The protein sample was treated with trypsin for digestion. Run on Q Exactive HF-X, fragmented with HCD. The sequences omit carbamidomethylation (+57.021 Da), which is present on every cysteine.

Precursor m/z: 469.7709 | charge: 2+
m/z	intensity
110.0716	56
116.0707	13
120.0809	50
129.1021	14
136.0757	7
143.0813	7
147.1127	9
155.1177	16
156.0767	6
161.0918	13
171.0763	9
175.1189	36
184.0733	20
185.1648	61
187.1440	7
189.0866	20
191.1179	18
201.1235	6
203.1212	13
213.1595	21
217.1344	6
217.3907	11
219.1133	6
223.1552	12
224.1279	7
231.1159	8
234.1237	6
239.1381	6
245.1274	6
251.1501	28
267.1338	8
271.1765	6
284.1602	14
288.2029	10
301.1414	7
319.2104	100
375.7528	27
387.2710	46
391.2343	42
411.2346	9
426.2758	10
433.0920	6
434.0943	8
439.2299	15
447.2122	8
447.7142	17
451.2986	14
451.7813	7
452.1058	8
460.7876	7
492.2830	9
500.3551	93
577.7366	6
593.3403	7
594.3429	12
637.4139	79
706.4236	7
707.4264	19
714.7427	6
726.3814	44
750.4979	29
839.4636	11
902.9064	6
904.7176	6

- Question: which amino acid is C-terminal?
  K (lysine).

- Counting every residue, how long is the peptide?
  The peptide has 8 residues.

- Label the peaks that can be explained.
  y1 (147.1127), y3 (391.2343), y4 (492.2830), y6 (726.3814), y7 (839.4636), b2 (213.1595), y1-H2O (129.1021), y7-H2O^2 (411.2346), a2 (185.1648), Imm-F (120.0809)

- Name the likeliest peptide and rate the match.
  VLSFTPFK
P(correct): 98%

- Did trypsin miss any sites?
  Zero missed sites.

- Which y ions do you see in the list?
  y1, y3, y4, y6 and y7.